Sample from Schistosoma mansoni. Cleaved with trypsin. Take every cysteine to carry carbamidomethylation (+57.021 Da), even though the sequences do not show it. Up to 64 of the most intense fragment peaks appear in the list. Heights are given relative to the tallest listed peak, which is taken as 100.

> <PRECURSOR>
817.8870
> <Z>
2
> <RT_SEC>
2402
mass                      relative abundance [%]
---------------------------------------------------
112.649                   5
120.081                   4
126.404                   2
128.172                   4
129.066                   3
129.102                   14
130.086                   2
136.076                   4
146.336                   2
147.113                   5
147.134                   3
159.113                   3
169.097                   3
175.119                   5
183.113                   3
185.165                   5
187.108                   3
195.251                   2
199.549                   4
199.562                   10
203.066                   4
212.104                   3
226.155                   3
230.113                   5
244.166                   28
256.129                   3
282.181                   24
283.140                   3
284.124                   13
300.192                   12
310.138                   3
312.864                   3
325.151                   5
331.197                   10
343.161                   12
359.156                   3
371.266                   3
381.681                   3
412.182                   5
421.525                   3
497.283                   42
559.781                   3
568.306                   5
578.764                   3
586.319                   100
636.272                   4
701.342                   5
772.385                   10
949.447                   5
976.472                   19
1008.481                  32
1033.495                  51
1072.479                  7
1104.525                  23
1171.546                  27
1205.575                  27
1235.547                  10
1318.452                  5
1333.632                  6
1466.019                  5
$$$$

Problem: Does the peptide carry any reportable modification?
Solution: No, there is none to report.

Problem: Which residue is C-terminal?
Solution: The residue is lysine (K).

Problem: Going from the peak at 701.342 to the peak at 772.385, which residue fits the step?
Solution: Spacing 71.043 -> alanine (A), residue mass 71.037.

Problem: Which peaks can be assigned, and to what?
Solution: {"y6": 586.32, "y11": 1033.50, "y2": 244.17, "y13": 1205.58, "y12": 1104.53, "y10": 976.47, "y1-18": 129.10, "b3-18": 284.12, "int(PSAS)": 343.16, "y3": 331.20, "y8": 772.39, "y15": 1333.63, "y7": 701.34, "y1": 147.11, "y6-18": 568.31, "int(GAT)": 230.11, "b5-18": 412.18, "b2": 203.07, "imm. F": 120.08, "int(GAT-18)": 212.10, "y2-18": 226.16, "b4": 359.16, "int(PSA)": 256.13, "int(GA)": 129.07, "y1-17": 130.09}

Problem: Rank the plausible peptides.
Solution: DSVGATAGGFADPSASPK 0.99
Likely also present: VSLVYGQM[+15.9949]NEPPGAR (2+, m/z 817.41): y1 175.12, b2 187.11, b3 300.19, y5 497.28, b9 1008.48, y10 1072.48, y11 1235.55